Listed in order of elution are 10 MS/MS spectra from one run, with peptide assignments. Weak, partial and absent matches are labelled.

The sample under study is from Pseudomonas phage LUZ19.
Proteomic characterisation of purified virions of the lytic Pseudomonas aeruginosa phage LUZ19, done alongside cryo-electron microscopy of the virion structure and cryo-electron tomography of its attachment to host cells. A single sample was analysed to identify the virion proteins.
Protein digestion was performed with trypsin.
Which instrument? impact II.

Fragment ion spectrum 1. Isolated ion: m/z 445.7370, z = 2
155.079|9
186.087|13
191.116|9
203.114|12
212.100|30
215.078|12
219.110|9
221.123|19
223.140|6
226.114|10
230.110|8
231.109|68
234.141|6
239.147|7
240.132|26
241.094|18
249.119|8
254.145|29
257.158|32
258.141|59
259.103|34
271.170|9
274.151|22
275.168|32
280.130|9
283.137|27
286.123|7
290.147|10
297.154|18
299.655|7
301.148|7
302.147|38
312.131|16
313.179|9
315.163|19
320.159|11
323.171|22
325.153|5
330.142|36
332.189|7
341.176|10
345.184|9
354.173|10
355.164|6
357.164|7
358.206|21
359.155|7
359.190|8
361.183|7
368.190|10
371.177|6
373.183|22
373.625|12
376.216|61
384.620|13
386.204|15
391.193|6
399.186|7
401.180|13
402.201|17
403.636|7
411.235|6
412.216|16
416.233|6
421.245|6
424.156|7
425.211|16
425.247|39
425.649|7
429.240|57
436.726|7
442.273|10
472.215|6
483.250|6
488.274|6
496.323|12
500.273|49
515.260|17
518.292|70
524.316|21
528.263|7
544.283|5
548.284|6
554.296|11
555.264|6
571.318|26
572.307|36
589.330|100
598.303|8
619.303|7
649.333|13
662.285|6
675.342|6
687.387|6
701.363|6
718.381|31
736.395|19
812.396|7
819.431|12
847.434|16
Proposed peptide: ATFAAAT(-h2o)QK
Conf.: likely
Explained peaks:
* 155.079 = b2-H2O
* 257.158 = y2-H2O
* 258.141 = y2-NH3
* 275.168 = y2
* 283.137 = int. AT(-h2o)Q
* 290.147 = int. FAA
* 297.154 = int. AAAT(-h2o)
* 302.147 = b3-H2O
* 320.159 = b3
* 341.176 = y3-NH3
* 354.173 = int. AAT(-h2o)Q
* 358.206 = y3
* 361.183 = int. FAAA
* 373.183 = b4-H2O
* 391.193 = b4
* 411.235 = y4-H2O
* 412.216 = y4-NH3
* 429.240 = y4
* 436.726 = precursor-H2O^2+
* 483.250 = y5-NH3
* 500.273 = y5
* 515.260 = b6-H2O
* 554.296 = y6-NH3
* 571.318 = y6
* 598.303 = b7-H2O
* 701.363 = y7-NH3
* 718.381 = y7
* 819.431 = y8

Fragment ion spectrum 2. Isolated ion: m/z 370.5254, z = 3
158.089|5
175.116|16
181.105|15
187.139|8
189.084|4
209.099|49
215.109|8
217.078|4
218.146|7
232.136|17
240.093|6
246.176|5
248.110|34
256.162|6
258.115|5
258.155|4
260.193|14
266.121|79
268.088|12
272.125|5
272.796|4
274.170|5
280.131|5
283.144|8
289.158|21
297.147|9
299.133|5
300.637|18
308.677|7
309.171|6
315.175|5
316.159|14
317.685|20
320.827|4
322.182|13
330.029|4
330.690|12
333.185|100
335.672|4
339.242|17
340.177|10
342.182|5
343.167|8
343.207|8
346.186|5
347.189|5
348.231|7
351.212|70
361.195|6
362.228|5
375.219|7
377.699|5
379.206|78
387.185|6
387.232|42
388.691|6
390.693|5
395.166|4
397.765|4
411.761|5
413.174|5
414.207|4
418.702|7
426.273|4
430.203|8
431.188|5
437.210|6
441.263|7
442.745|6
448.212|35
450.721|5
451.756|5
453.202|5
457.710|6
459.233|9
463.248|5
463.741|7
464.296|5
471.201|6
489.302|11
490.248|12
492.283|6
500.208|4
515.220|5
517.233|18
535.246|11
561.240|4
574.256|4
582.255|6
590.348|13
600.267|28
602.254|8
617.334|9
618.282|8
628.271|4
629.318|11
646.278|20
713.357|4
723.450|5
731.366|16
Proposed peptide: HAGLLTS(-h2o)DTGR
Conf.: possible
Also possible: HAGLLT(-h2o)SDTGR [unlikely]; HAGLLTSD(-h2o)TGR [unlikely]
Too few site-determining ions to place the modification firmly.
Explained peaks (top candidate):
* 158.089 = y1-NH3
* 175.116 = y1
* 181.105 = b4-H2O^2+
* 209.099 = b2
* 215.109 = y2-NH3
* 232.136 = y2
* 248.110 = b3-H2O
* 266.121 = b3
* 300.637 = y6-H2O^2+
* 315.175 = y3-H2O
* 316.159 = y3-NH3
* 333.185 = y3
* 351.212 = a4
* 361.195 = b4-H2O
* 379.206 = b4
* 414.207 = y8-NH3^2+
* 430.203 = y4-H2O
* 431.188 = y4-NH3
* 448.212 = y4
* 459.233 = b10-H2O^2+
* 464.296 = a5
* 492.283 = b5
* 500.208 = y5-NH3
* 517.233 = y5
* 600.267 = y6-H2O
* 618.282 = y6
* 713.357 = y7-H2O
* 731.366 = y7

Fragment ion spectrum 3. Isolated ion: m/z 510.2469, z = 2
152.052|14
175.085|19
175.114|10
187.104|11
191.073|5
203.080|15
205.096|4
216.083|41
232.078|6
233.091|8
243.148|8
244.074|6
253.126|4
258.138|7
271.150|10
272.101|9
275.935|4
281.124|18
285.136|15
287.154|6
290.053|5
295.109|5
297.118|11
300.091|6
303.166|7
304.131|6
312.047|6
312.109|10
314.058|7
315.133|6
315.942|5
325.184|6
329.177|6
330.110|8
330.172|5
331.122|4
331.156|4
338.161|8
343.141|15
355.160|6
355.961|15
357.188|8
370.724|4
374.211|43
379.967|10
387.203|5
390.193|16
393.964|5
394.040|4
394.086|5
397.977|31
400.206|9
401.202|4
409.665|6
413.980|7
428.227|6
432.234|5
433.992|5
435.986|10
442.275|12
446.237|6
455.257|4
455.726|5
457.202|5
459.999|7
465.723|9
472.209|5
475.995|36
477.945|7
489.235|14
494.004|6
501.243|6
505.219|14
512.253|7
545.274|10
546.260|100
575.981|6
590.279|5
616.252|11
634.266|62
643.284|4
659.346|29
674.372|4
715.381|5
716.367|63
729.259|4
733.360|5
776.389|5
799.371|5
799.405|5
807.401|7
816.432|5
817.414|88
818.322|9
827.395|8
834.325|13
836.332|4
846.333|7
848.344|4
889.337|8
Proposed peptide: AMTGLGN(deam)AQR
Conf.: confident
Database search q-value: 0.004
Explained peaks:
* 203.080 = b2
* 304.131 = b3
* 330.172 = y6^2+
* 343.141 = b4-H2O
* 357.188 = y3-NH3
* 374.211 = y3
* 400.206 = y8-H2O^2+
* 465.723 = y9-H2O^2+
* 472.209 = y4-NH3
* 489.235 = y4
* 501.243 = precursor-H2O^2+
* 546.260 = y5
* 659.346 = y6
* 716.367 = y7
* 799.405 = y8-H2O
* 817.414 = y8

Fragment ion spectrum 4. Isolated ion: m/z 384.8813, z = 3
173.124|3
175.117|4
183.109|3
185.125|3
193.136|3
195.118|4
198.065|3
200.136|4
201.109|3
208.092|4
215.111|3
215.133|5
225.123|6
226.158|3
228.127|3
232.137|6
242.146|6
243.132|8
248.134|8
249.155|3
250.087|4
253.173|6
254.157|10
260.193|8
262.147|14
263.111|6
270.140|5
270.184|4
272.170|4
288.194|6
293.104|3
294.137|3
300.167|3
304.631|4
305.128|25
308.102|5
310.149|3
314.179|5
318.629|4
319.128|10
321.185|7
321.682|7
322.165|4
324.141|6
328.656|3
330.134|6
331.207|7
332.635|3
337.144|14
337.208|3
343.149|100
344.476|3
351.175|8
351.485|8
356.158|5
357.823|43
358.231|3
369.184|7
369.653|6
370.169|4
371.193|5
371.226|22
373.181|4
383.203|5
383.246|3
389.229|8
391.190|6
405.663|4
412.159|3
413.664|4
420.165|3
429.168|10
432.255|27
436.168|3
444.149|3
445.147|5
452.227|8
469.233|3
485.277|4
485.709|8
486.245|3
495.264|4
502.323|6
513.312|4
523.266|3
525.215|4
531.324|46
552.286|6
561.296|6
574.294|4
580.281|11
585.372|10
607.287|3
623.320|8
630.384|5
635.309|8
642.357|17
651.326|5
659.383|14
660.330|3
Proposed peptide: RPD(-h2o)TAGAIELK
Conf.: unlikely
Also possible: RPDT(-h2o)AGAIELK [unlikely]
Too few site-determining ions to place the modification firmly.
Explained peaks (top candidate):
* 254.157 = b2
* 260.193 = y2
* 351.175 = b3
* 371.226 = y3-H2O
* 452.227 = b4
* 495.264 = b10-NH3^2+
* 502.323 = y4
* 523.266 = b5
* 552.286 = a6
* 580.281 = b6
* 623.320 = a7
* 630.384 = y6
* 651.326 = b7

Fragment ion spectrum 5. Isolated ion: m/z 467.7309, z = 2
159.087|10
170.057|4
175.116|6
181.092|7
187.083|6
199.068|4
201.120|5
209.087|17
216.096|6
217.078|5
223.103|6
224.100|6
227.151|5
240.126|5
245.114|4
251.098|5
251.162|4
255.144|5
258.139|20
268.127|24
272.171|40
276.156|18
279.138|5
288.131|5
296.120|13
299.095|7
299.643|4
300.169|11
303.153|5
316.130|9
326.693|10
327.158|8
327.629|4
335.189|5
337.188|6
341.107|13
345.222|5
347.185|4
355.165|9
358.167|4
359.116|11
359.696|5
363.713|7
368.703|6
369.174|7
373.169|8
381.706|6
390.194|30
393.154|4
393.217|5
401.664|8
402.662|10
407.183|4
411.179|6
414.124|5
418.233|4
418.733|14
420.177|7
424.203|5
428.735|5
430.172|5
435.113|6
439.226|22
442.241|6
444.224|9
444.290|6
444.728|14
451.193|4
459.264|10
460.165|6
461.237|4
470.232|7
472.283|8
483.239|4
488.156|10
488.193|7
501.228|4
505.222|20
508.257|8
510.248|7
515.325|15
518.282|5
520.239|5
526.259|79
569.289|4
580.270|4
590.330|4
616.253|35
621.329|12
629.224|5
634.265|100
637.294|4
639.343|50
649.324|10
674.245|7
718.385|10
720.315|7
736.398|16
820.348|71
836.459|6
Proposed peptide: D(-h2o)TPLSYTR
Conf.: possible
Also possible: DT(-h2o)PLSYTR [unlikely]
Too few site-determining ions to place the modification firmly.
Explained peaks (top candidate):
* 175.116 = y1
* 199.068 = b2
* 268.127 = a3
* 296.120 = b3
* 359.696 = y6-H2O^2+
* 368.703 = y6^2+
* 439.226 = y3
* 461.237 = int. PLSY
* 508.257 = y4-H2O
* 526.259 = y4
* 621.329 = y5-H2O
* 639.343 = y5
* 718.385 = y6-H2O
* 736.398 = y6

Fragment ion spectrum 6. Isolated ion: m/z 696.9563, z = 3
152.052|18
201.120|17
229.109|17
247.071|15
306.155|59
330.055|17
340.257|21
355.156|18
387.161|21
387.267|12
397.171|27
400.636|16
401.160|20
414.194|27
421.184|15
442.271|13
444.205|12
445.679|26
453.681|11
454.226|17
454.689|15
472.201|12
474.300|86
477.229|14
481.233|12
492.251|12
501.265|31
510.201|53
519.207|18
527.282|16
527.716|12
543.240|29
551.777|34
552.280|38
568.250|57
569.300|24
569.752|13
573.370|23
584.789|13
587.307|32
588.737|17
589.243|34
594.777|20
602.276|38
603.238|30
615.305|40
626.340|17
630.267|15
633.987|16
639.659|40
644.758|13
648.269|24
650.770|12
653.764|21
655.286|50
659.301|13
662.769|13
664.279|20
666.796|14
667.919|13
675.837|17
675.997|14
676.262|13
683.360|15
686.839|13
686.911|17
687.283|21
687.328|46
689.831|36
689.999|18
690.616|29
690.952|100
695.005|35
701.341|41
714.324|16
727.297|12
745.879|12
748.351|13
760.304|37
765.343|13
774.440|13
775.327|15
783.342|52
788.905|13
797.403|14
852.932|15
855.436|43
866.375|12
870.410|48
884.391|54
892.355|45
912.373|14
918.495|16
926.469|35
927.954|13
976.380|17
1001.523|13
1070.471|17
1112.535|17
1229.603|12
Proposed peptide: unidentified

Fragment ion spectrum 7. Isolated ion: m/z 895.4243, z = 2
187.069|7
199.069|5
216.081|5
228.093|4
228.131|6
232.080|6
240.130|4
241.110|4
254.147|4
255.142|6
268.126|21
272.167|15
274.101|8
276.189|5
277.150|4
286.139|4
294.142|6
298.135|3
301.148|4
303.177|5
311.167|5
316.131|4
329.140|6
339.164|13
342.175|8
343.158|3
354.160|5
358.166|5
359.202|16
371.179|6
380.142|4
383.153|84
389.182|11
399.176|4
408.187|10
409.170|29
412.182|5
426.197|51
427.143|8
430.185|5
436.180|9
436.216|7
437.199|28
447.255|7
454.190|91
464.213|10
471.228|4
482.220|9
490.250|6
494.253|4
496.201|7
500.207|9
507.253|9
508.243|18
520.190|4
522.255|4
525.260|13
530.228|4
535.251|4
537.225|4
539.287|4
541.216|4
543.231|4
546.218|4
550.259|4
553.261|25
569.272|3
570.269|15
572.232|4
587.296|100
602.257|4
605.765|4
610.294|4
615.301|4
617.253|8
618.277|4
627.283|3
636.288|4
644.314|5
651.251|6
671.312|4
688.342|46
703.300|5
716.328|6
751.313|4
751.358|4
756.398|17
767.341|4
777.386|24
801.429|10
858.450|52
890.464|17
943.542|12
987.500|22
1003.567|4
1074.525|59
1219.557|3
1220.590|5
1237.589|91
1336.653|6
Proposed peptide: DLGD(-h2o)AVYSEGLTPMSPR
Conf.: possible
Also possible: D(-h2o)LGDAVYSEGLTPMSPR [unlikely]
Too few site-determining ions to place the modification firmly.
Explained peaks (top candidate):
* 187.069 = int. EG
* 255.142 = y2-NH3
* 268.126 = b3-H2O
* 272.167 = y2
* 274.101 = int. SEG
* 286.139 = b3
* 316.131 = int. PMS
* 339.164 = int. LGD(-h2o)A
* 342.175 = y3-NH3
* 359.202 = y3
* 380.142 = int. YSE
* 383.153 = b4
* 426.197 = a5
* 436.180 = b5-H2O
* 454.190 = b5
* 490.250 = y4
* 494.253 = y9^2+
* 535.251 = b6-H2O
* 553.261 = b6
* 570.269 = y5-NH3
* 587.296 = y5
* 610.294 = y11-H2O^2+
* 671.312 = y6-NH3
* 688.342 = y6
* 716.328 = b7
* 801.429 = y7
* 858.450 = y8
* 987.500 = y9
* 1074.525 = y10
* 1219.557 = y11-H2O
* 1237.589 = y11
* 1336.653 = y12

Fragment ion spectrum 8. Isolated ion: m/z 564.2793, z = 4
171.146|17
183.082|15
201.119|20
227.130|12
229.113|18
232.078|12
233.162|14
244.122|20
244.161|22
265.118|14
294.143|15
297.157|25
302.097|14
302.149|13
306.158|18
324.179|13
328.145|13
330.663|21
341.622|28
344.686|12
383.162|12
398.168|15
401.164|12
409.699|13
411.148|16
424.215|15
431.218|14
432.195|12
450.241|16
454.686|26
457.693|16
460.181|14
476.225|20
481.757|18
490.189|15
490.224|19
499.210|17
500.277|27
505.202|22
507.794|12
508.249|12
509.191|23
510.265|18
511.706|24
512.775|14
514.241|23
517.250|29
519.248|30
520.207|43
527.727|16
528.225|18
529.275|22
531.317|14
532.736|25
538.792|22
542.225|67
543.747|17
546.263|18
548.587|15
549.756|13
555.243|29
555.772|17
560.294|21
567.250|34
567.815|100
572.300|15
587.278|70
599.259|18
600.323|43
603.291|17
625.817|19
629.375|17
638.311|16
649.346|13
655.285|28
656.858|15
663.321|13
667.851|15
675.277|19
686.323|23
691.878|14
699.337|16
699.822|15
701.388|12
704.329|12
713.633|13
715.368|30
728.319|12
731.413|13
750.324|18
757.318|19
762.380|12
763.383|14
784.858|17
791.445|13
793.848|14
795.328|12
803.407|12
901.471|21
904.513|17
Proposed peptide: AATVADDLFIANLSVKPEADR + a calcium ion in place of two protons (+37.947 Da) (site open)
Conf.: possible
Explained peaks:
* 294.143 = y5^2+
* 490.224 = y4
* 587.278 = y5
* 600.323 = y11^2+
* 656.858 = y12^2+
* 715.368 = y6
* 795.328 = b8
* 901.471 = y8

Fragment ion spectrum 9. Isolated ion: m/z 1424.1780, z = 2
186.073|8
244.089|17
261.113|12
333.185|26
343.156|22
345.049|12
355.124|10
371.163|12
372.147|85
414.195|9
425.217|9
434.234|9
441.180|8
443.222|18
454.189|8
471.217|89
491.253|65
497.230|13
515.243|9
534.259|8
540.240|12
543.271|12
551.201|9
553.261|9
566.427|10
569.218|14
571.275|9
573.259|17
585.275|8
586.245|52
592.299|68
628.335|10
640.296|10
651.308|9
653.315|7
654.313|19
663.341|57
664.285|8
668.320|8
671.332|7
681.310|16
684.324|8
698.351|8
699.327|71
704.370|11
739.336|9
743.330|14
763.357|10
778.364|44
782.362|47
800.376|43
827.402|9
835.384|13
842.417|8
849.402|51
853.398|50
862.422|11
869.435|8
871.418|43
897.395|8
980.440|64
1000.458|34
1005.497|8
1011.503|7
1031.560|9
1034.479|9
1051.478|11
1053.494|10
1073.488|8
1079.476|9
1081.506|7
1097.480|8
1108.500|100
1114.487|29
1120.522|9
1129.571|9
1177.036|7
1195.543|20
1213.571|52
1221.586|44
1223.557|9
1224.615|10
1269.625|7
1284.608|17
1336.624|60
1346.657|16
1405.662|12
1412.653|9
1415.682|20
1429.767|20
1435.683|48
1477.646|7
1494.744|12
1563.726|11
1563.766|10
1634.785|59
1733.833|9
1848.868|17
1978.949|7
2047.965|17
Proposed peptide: N(deam)QQVDLTAENVAQVDLGAMADATGTGTR
Conf.: probable
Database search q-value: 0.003
Explained peaks:
* 244.089 = b2
* 333.185 = y3
* 355.124 = b3-NH3
* 372.147 = b3
* 414.195 = int. AENV
* 434.234 = y4
* 443.222 = a4
* 454.189 = b4-NH3
* 471.217 = b4
* 491.253 = y5
* 569.218 = b5-NH3
* 586.245 = b5
* 592.299 = y6
* 663.341 = y7
* 671.332 = a6
* 681.310 = b6-H2O
* 699.327 = b6
* 778.364 = y8
* 782.362 = y16^2+
* 800.376 = b7
* 849.402 = y9
* 853.398 = b8-H2O
* 871.418 = b8
* 980.440 = y10
* 1000.458 = b9
* 1051.478 = y11
* 1097.480 = b10-NH3
* 1108.500 = y12
* 1114.487 = b10
* 1195.543 = b11-H2O
* 1213.571 = b11
* 1221.586 = y13
* 1284.608 = b12
* 1336.624 = y14
* 1412.653 = b13
* 1415.682 = precursor-NH3^2+
* 1435.683 = y15
* 1563.726 = y16
* 1634.785 = y17
* 1733.833 = y18
* 2047.965 = y21

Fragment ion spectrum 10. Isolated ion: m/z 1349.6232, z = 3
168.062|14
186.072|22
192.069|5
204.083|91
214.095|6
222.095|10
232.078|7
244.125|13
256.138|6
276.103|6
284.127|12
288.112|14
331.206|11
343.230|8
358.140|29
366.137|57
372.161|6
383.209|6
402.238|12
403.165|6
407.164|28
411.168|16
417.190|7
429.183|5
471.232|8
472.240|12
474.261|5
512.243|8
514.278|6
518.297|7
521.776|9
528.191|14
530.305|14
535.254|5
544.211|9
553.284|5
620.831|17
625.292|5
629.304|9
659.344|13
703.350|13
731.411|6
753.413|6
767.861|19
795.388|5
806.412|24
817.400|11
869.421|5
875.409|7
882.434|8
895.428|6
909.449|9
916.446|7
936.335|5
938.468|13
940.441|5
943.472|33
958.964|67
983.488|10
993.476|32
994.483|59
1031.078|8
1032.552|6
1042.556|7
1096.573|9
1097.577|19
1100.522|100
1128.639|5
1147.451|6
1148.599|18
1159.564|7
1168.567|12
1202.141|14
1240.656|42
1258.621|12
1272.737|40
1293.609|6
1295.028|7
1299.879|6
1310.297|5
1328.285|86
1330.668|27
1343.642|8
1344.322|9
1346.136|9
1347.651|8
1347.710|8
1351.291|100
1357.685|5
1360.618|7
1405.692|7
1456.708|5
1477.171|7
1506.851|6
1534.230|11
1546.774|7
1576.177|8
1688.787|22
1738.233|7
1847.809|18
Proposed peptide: C(pyrocam)ITADKPLTLTMQM(ox)EDPDAPWVEFSEVHFEQAGVR
Conf.: possible
Also possible: C(pyrocam)ITADKPLTLTM(ox)QMEDPDAPWVEFSEVHFEQAGVR [unlikely]
Too few site-determining ions to place the modification firmly.
Explained peaks (top candidate):
* 331.206 = y3
* 358.140 = b3
* 383.209 = int. PWV
* 411.168 = b4-H2O
* 429.183 = b4
* 472.240 = y8^2+
* 521.776 = y9^2+
* 530.305 = y5
* 544.211 = b5
* 659.344 = y6
* 703.350 = y12^2+
* 767.861 = y13^2+
* 806.412 = y7
* 817.400 = y14^2+
* 882.434 = b8
* 943.472 = y8
* 958.964 = y16^2+
* 983.488 = b9
* 994.483 = y17^2+
* 1042.556 = y9
* 1096.573 = b10
* 1100.522 = y19^2+
* 1258.621 = y11
* 1328.285 = precursor-CH4SO^3+
* 1343.642 = precursor-H2O^3+
* 1405.692 = y12
* 1456.708 = b13
* 1847.809 = b16